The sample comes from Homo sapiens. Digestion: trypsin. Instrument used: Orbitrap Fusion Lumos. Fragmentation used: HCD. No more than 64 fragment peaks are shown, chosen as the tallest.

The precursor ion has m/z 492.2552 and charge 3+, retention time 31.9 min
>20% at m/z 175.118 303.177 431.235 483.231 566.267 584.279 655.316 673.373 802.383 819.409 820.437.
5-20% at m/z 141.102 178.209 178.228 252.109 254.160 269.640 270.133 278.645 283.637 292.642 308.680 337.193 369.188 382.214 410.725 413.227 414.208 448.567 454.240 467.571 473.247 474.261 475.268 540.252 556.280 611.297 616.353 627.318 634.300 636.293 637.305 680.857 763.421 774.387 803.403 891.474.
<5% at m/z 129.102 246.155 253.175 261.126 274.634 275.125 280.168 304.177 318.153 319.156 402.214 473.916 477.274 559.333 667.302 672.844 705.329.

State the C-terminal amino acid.
Residue: arginine (R).

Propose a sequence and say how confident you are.
RPDNTAFK[+114.0429]QQR
Conf.: confident

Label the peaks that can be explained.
[(175.12, "y1+"), (254.16, "b2+"), (283.64, "b5-H2O++"), (292.64, "b5++"), (303.18, "y2+"), (319.16, "b6-H2O++"), (337.19, "y4++"), (369.19, "b3+"), (402.21, "y5-NH3++"), (410.73, "y5++"), (413.23, "y3-H2O+"), (414.21, "y3-NH3+"), (431.24, "y3+"), (483.23, "b4+"), (556.28, "a5+"), (566.27, "b5-H2O+"), (584.28, "b5+"), (611.30, "y9++"), (627.32, "a6+"), (637.31, "b6-H2O+"), (655.32, "b6+"), (673.37, "y4+"), (774.39, "a7+"), (802.38, "b7+"), (820.44, "y5+"), (891.47, "y6+")]

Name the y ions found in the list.
y1, y2, y3, y4, y5, y6 and y9.

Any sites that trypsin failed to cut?
Missed cleavages: none.

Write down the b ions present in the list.
b2, b3, b4, b5, b6 and b7.